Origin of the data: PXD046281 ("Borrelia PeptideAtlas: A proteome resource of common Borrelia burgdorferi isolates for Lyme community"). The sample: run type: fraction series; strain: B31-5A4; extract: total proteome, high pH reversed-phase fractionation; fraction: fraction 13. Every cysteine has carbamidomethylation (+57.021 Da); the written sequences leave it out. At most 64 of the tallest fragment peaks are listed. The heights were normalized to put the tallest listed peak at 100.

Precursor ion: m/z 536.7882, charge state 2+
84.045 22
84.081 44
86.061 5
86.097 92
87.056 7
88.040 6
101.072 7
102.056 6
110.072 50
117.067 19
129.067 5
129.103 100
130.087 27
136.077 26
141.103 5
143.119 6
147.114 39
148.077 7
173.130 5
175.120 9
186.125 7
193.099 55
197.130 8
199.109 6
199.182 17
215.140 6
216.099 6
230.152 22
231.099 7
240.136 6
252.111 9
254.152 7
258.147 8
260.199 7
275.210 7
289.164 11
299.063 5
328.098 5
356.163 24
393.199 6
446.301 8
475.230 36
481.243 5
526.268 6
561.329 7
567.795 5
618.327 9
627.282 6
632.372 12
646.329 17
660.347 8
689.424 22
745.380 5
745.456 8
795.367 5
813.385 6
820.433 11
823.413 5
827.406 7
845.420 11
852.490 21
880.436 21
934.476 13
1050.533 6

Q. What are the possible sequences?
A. KVEFKT[Phospho]LK
Chance of being right: 0.99

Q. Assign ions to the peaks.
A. 84.045 imm E-H2O | 84.081 imm K-NH3 | 86.097 imm L/I | 102.056 imm E | 129.103 y1-H2O | 130.087 y1-NH3 | 147.114 y1 | 260.199 y2 | 632.372 b5 | 795.367 b6-H2O | 813.385 b6 | 827.406 y6-H2O | 845.420 y6

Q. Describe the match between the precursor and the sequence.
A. Calculated m/z 536.7938 implies an error of -10.3 ppm.

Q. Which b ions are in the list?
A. b5 and b6.

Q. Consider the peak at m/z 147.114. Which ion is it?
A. m/z 147.114 = y1; the last residue (K), charge 1+.